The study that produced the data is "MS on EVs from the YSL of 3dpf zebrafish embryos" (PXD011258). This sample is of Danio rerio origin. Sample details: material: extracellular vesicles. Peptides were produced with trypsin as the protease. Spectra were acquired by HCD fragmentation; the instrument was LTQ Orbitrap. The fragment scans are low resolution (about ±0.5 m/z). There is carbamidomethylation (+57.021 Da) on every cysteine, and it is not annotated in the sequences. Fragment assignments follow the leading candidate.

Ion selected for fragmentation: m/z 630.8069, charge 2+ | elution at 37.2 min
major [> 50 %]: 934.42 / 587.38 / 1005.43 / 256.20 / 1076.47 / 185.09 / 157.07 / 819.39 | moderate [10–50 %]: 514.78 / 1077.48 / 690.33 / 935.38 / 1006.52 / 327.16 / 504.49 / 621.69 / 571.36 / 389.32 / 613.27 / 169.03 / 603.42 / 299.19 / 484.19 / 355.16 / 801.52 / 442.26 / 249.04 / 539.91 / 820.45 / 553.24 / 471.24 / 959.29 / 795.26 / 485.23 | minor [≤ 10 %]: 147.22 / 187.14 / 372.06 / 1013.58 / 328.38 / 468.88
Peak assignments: y3+ +RIT at 389.32, y5+ +VD at 603.42, y6+ +S at 690.33, y7+ +E at 819.39, y8+ +D at 934.42, y9+ +A at 1005.43, y10+ +A at 1076.47, y11++ +P at 587.38, b2+ +SP at 185.09, b3+ +A at 256.20, b4+ +A at 327.16, b5+ +D at 442.26, b10++ at 514.78, b6-H2O+ at 553.24, a2+ at 157.07, a4+ at 299.19, b6+ or b11++ at 571.36, precursor-H2O++ at 621.69, y7+ 13C at 820.45, y8+ 13C at 935.38, y9+ 13C at 1006.52, y10+ 13C at 1077.48
Shortlist:
1. SPAADESVDRIT | 0.99
Mods: none
Calculated mass: 1259.5994 Da
Share of listed intensity explained: 80%
Cleavages seen: 9 of 11
Cleavage: one end was not made by the enzyme
Order not shown by the fragments: V8-D9, I11-T12